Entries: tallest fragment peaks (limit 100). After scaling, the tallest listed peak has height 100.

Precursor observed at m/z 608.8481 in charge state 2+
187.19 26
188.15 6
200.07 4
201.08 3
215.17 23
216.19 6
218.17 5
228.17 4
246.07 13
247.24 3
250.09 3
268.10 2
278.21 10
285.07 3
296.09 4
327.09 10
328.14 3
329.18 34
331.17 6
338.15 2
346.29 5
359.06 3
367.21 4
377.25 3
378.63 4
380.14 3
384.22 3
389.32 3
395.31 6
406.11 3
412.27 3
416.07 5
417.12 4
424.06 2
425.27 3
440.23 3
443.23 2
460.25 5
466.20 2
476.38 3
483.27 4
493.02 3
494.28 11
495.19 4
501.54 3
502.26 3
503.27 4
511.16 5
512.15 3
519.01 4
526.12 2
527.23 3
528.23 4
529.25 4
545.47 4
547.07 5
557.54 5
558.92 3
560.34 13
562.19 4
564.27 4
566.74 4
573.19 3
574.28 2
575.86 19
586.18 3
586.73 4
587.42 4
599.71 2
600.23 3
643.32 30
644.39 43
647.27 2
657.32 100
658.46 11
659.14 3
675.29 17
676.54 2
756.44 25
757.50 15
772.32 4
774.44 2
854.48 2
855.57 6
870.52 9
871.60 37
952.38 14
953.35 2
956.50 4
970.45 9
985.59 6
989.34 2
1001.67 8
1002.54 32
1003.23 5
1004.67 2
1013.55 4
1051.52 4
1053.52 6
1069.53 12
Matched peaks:
871.60 → b9
643.32 → y7
187.19 → a2
756.44 → y8
215.17 → b2
757.50 → y8 isotope
952.38 → b10-H2O
246.07 → y2
327.09 → y3-H2O
970.45 → b10
870.52 → y9
1001.67 → y10
346.29 → b3
460.25 → b4
529.25 → y5
228.17 → y2-H2O
573.19 → b5
953.35 → b10-H2O isotope
854.48 → b9-NH3
443.23 → b4-NH3
Rank 1: TLMNLGGLAVAR as its M+1 isotope - 90%; FVIGIGGRAGNR - 5%
Another sequence also explains some of the peaks.
Calculated monoisotopic mass: 1214.6805 Da
Backbone bonds with an ion: 7 of 11
Observed mass: 1215.682 Da (M+1 peak)
Order not fixed by the main ion series: T1-L2, L8-A9, A11-R12

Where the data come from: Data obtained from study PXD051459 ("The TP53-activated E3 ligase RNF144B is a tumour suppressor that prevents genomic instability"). The origin of the sample is Mus musculus. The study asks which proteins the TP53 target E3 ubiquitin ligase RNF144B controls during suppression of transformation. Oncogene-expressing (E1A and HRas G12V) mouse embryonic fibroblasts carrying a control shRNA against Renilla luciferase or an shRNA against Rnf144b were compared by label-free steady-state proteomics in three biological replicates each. The sample: material: oncogene-expressing (E1A, HRas G12V) mouse embryonic fibroblasts; genotype: Rnf144b knockdown (shRNA); medium: DMEM with 10% FBS. The proteins underwent trypsin digestion. The instrument was Orbitrap Eclipse, and the fragmentation method was HCD. Fragment tolerance: 0.5 m/z.